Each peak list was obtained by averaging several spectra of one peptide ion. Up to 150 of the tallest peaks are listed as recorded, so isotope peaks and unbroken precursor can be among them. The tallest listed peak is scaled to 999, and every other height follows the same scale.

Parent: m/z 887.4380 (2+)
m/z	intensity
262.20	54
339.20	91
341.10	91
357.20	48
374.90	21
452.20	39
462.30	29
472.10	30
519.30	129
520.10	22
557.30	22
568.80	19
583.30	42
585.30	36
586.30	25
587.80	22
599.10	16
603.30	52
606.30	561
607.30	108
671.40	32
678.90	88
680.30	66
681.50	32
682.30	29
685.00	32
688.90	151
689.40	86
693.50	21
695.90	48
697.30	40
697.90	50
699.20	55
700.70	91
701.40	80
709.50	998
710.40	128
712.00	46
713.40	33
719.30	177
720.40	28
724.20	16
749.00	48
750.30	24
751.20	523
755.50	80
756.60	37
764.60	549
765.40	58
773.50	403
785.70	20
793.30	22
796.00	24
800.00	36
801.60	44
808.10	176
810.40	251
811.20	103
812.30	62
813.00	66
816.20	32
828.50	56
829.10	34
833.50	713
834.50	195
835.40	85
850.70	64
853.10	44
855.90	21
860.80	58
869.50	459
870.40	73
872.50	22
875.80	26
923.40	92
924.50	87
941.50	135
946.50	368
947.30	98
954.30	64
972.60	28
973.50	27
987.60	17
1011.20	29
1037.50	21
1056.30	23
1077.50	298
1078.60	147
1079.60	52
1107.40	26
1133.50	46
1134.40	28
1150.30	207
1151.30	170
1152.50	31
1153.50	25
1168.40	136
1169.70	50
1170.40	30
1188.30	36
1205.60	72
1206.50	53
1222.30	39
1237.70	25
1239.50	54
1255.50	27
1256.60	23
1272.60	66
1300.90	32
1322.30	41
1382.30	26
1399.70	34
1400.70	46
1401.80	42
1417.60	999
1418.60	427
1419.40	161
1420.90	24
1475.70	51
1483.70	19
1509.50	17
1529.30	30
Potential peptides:
1. EVQPDQMINISGSLDK (99%)
Modified residues: none
Calculated mass: 1772.8615 Da
Bond coverage: 11 of 15
Taxon: Escherichia coli
Assignments:
  262.20 y_2
  462.30 y_4
  519.30 y_5
  606.30 y_6
  719.30 y_7
  833.50 y_8
  946.50 y_9
  1077.50 y_10
  1205.60 y_11
  1417.60 y_13
  709.50 y_13 2+
  773.50 y_14 2+
  697.30 b_6
  828.50 b_7
  941.50 b_8
  1168.40 b_10
  1255.50 b_11
  701.40 y_7-H2O
  1400.70 y_13-NH3
  764.60 y_14-H2O 2+
  339.20 b_3-H2O
  680.30 b_6-NH3
  810.40 b_7-H2O
  923.40 b_8-H2O
  1037.50 b_9-H2O
  1237.70 b_11-H2O
  607.30 y_6 isotope
  720.40 y_7 isotope
  834.50 y_8 isotope
  1078.60 y_10 isotope
  1206.50 y_11 isotope
  1256.60 b_11 isotope
  1401.80 y_13-NH3 isotope
  1418.60 y_13 isotope

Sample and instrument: The sample originates from Escherichia coli. Frag. method: CID. Expect fragment mass errors of up to 0.5 m/z.